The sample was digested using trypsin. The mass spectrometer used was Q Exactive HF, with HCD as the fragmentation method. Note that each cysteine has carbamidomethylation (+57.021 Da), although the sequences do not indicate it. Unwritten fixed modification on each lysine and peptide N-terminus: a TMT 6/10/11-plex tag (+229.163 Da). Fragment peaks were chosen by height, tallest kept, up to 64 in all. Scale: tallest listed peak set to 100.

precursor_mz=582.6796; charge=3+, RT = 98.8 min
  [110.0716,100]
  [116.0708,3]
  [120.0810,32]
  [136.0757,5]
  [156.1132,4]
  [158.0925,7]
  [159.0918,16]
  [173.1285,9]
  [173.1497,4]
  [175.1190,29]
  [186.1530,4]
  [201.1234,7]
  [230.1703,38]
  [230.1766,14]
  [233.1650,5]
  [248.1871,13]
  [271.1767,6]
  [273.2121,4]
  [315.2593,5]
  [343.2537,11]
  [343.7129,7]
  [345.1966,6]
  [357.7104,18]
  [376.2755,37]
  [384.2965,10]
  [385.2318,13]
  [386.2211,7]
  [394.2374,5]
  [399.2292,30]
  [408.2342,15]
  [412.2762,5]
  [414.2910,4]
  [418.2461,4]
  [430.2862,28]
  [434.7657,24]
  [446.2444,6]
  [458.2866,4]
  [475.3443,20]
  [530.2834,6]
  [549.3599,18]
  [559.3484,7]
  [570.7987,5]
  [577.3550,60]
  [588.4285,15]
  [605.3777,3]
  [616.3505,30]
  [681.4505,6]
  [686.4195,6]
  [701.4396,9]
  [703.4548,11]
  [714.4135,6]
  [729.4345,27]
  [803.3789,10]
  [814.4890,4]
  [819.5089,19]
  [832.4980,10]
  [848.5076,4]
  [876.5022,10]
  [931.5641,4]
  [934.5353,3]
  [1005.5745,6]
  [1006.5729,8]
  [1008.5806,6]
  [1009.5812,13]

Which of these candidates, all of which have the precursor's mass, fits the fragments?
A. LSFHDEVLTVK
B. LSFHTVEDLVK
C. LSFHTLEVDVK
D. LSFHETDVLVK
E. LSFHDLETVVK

(B)
Number of matched b and y ions: 7 for A, 12 for B, 9 for C, 8 for D and 7 for E.

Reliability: 0.99
Annotation: 110.07 -> imm(H), 120.08 -> imm(F), 173.13 -> internal TV-CO, 201.12 -> internal TV, 230.17 -> intact tag, 315.26 -> a1, 343.25 -> b1, 357.71 -> b4^2, 376.28 -> y1, 399.23 -> b5-H2O^2, 408.23 -> b5^2, 412.28 -> b2-H2O, 430.29 -> b2, 475.34 -> y2, 549.36 -> a3, 559.35 -> b3-H2O, 570.80 -> b8-H2O^2, 577.36 -> b3, 588.43 -> y3, 686.42 -> a4, 703.45 -> y4, 714.41 -> b4, 814.49 -> y5-H2O, 832.50 -> y5, 931.56 -> y6
Likely also present: DTLGLFLR (2+, m/z 582.35): 175.12 -> y1, 446.24 -> b2, 605.38 -> y5, 616.35 -> b4, 729.43 -> b5, 819.51 -> y7, 876.50 -> b6